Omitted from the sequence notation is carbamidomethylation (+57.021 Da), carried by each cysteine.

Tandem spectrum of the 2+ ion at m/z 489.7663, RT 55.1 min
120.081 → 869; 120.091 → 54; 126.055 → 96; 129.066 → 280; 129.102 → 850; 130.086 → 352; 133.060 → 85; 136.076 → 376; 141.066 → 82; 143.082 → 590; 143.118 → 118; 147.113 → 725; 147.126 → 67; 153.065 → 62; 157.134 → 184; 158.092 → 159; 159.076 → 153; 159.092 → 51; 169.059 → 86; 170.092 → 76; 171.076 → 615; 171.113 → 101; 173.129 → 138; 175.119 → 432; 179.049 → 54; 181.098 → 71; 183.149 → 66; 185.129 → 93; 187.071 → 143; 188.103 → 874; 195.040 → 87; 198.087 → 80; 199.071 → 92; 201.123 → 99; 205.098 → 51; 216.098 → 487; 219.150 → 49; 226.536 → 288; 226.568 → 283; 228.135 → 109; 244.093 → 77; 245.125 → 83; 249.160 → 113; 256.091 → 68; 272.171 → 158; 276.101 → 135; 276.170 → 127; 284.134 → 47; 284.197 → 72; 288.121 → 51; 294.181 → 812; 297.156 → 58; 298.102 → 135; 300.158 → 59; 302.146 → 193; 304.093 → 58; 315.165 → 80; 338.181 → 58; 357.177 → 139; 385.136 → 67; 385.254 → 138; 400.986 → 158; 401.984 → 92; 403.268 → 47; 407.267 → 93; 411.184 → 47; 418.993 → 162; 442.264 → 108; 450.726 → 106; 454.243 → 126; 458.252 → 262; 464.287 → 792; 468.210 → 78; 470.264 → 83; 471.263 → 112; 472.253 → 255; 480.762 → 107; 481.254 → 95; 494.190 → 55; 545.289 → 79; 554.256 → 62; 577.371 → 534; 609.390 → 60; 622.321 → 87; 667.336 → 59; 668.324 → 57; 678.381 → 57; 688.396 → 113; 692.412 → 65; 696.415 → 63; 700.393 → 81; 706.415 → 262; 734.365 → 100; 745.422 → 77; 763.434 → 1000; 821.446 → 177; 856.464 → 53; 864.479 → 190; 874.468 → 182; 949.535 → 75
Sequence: NTGEIGLFK
Match confidence: almost certain
PTMs: none
Chemical formula: C44H71N11O14
Theoretical neutral mass: 977.5182 Da
Precursor mass error: -0.2 ppm
Intensity explained: 53%
Bond coverage: 8 of 8
Residues whose order the peaks leave open: none
Fragment assignments: {"y7": 763.43, "a2": 188.10, "imm. F": 120.08, "y1-H2O": 129.10, "y2": 294.18, "y4": 464.29, "y1": 147.11, "y5": 577.37, "b2": 216.10, "y1-NH3": 130.09, "y6": 706.42, "y8": 864.48, "int(TG)": 159.08, "int(GE)": 187.07, "int(GEIG)": 357.18, "y2-H2O": 276.17, "int(IG-CO)": 143.12, "p-H2O 2+": 480.76, "int(IG)": 171.11, "p-NH3 2+": 481.25, "y3": 407.27, "b2-NH3": 199.07, "int(GE-H2O)": 169.06, "a3": 245.13, "int(TG-H2O)": 141.07, "b2-H2O": 198.09, "y7-H2O": 745.42, "int(IGL)": 284.20, "b3-NH3": 256.09, "b4-NH3": 385.14, "b6-H2O": 554.26, "int(GEI)": 300.16, "b7-H2O": 667.34, "b7-NH3": 668.32, "int(TGE)": 288.12}

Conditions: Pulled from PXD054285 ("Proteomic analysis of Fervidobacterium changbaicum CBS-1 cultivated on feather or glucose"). The biological material was derived from Fervidobacterium changbaicum. The sample: strain: CBS-1; genome: CP026721. The protease here was trypsin. Instrument | Orbitrap Exploris 480.